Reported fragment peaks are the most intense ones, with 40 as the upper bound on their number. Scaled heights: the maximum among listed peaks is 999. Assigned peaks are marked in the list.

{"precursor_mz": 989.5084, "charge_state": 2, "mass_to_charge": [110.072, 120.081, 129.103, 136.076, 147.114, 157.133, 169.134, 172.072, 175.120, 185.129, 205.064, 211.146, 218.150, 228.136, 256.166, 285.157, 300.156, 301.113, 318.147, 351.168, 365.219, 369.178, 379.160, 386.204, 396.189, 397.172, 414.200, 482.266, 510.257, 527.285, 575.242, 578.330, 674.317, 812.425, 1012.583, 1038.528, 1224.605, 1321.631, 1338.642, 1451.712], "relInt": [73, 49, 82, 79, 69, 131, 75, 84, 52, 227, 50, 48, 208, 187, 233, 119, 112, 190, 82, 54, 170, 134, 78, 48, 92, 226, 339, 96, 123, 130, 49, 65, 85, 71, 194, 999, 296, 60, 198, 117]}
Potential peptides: unknown

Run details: Sample: Bacillus subtilis subsp. subtilis str. 168. Experimental condition: strain: 168. The digesting enzyme was trypsin. Instrument used: Q Exactive.